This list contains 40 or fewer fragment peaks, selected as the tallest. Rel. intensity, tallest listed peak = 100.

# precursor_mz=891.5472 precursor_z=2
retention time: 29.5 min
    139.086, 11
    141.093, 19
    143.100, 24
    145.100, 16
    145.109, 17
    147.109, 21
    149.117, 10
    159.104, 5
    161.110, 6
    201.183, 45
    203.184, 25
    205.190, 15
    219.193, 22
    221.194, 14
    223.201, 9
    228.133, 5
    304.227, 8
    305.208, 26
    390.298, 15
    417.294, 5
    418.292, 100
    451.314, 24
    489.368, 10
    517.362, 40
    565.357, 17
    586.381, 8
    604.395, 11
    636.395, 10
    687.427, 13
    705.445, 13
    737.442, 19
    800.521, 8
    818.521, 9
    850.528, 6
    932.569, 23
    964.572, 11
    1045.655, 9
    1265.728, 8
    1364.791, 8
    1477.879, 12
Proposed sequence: (+304.21)-LVSTINITANK(+304.21), probability 99%
Modifications: an iTRAQ 8-plex tag on the N-terminus and an iTRAQ 8-plex tag on K11
Molecular formula: C65[13C]14H140N20[15N]2O23
Monoisotopic mass: 1781.0872 Da
Share of listed intensity explained: 54%
Organism: Microcystis aeruginosa
Peaks accounted for: internal IN = 228.133 | a1 = 390.298 | b1 = 418.292 | y1 = 451.314 | a2 = 489.368 | b2 = 517.362 | y2 = 565.357 | b3-H2O = 586.381 | b3 = 604.395 | y3 = 636.395 | b4-H2O = 687.427 | b4 = 705.445 | y4 = 737.442 | b5-H2O = 800.521 | b5 = 818.521 | y5 = 850.528 | b6 = 932.569 | y6 = 964.572 | b7 = 1045.655 | y9 = 1265.728 | y10 = 1364.791

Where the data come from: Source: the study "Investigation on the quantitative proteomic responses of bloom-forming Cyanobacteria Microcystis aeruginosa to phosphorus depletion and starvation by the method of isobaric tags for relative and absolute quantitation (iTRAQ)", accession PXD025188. Taxonomy: Microcystis aeruginosa. Conditions of this sample: strain: FACHB-905; material: cells; medium: BG-11 with varied phosphorus; time: 7 days; mixed conditions: phosphorus 5.4 mg/L (2 replicates), 0.054 mg/L (3 replicates), 0 mg/L (3 replicates); fraction: SCX fraction 5. Enzymatic digestion was performed using trypsin. Peptides were fragmented with HCD and the spectra were recorded on Q Exactive HF.